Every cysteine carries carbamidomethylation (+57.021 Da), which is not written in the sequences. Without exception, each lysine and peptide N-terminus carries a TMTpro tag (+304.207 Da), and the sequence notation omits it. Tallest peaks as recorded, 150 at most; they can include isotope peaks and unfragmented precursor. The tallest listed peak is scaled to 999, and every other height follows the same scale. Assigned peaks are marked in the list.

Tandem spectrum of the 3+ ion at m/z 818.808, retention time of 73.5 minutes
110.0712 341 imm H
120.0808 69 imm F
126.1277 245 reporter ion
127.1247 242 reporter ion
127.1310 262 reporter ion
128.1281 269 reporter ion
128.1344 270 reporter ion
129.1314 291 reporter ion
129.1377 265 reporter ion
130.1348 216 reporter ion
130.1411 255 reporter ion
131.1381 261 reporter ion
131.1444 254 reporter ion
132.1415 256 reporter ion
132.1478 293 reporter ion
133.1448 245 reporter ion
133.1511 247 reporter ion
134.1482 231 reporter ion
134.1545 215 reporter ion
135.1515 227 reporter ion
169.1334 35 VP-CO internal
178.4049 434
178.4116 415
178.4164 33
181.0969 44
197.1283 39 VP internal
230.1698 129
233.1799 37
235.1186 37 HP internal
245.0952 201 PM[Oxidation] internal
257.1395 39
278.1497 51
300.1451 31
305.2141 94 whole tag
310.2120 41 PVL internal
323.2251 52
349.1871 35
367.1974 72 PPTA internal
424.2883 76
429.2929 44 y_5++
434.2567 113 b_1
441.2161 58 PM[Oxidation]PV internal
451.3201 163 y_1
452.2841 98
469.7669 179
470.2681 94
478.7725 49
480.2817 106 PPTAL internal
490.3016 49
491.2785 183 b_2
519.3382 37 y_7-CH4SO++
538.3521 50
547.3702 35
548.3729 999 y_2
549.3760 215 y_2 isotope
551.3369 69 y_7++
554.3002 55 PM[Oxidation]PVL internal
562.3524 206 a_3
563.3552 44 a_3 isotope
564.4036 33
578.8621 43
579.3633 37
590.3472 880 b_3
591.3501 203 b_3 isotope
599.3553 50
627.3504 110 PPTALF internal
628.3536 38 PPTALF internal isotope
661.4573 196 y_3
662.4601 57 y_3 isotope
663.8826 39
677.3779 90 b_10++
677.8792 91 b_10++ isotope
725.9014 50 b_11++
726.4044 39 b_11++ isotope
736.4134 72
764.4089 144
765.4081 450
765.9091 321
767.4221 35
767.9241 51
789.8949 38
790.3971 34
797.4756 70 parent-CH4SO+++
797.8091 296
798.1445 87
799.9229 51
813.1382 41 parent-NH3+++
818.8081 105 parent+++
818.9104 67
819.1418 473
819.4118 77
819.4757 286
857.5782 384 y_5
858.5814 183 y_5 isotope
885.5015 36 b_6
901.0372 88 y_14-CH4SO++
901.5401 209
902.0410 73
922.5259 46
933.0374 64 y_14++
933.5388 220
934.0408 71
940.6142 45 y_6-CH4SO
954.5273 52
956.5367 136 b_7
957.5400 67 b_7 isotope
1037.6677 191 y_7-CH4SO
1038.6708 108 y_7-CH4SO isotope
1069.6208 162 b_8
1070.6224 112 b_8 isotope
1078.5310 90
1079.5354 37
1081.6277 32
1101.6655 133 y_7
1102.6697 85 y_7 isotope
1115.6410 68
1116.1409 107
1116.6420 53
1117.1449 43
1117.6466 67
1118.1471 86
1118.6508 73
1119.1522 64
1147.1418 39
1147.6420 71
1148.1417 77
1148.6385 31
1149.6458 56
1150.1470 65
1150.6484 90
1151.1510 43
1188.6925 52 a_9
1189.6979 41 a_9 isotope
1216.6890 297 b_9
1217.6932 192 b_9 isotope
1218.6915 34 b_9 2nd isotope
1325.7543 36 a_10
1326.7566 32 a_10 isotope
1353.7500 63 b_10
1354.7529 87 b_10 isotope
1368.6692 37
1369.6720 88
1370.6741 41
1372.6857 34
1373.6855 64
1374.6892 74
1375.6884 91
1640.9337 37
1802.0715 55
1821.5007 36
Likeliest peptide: EGVPPTALFHPM[Oxidation]PVLPK
Chance of being right: 99%
Modified residues: oxidation on M12
Elemental formula: C103[13C]14H186N22[15N]4O28S
Share of listed intensity explained: 64%
Protein: RNA polymerase II subunit A C-terminal domain phosphatase (CTDP1, Q9Y5B0)
Position in protein: 748-764
Precursor neutral mass: 2453.402 Da
Order not fixed by the main ion series: P4-T6, P13-V14

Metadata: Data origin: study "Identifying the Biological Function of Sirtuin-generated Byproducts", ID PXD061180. Species of origin: Homo sapiens. Sample conditions: strain: HCT116; material: cell lysate; extract: soluble fraction after 48-58 °C heat gradient; multiplexed treatments: water control, O-acetyl-ADP-ribose, ADP-ribose, nicotinamide, NAD, AMP (1 mM each). The peptides come from proteins digested with trypsin. For these measurements the instrument was Orbitrap Fusion Lumos and fragmentation was done by HCD.